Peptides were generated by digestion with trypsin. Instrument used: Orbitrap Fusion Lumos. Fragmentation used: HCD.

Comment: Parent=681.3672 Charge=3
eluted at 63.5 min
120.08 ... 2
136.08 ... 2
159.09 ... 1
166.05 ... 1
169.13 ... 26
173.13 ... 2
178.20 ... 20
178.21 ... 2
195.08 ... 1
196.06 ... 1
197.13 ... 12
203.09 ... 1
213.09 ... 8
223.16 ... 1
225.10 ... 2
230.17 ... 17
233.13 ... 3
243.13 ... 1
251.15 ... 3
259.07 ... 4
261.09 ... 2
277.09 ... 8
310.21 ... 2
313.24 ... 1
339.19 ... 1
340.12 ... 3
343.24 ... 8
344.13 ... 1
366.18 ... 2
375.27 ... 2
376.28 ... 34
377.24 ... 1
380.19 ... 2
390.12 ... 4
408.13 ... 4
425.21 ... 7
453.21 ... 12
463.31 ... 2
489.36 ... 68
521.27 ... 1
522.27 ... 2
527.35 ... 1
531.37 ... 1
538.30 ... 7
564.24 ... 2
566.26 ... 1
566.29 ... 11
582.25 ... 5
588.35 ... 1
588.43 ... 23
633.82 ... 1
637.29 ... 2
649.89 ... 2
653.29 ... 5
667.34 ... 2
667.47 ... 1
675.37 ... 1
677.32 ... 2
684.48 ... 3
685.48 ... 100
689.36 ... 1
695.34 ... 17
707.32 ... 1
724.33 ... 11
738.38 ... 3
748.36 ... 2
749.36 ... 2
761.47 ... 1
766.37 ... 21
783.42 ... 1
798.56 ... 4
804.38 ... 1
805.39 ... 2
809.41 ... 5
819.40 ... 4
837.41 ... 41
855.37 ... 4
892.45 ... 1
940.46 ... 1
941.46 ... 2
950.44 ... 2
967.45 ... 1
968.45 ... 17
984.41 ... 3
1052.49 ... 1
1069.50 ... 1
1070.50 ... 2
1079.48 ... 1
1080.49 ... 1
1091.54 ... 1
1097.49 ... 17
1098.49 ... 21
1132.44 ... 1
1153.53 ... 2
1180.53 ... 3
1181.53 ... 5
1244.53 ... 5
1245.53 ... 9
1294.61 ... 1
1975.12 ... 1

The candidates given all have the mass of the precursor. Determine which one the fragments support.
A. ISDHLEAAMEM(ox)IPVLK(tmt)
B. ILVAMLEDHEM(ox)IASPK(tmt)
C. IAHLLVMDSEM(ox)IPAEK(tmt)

Best fit: A

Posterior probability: 0.99
Fragment matches: y4 (685.48) | y2 (489.36) | b8 (837.41) | y1 (376.28) | int PV-CO (169.13) | y3 (588.43) | b10 M+1 (1098.49) | b7 (766.37) | b10 (1097.49) | cleaved tag (230.17) | b6 (695.34) | b9 (968.45) | int PV (197.13) | b4 (453.21) | b5 (566.29) | int EM(ox) (277.09) | y4++ (343.24) | a5 (538.30) | a4 (425.21) | a8 (809.41) | b11 (1244.53) | b8-H2O (819.40) | int MEM(ox) (408.13) | int EM(ox)-H2O (259.07) | int MEM(ox)-H2O (390.12) | y5 (798.56) | int SDH (340.12) | a7 (738.38) | b11-CH4SO (1180.53) | int HL (251.15) | int ME (261.09) | a2 (173.13) | b6-H2O (677.32) | a6 (667.34) | b9-H2O (950.44) | int IPV (310.21) | b7-H2O (748.36) | int DHL (366.18) | int HLE (380.19) | y4-H2O (667.47) | parent-H2O+++ (675.37) | a10 (1069.50) | b10-H2O M+1 (1080.49) | int HL-CO (223.16) | int LE (243.13) | int AM (203.09) | a9 (940.46) | b10-H2O (1079.48)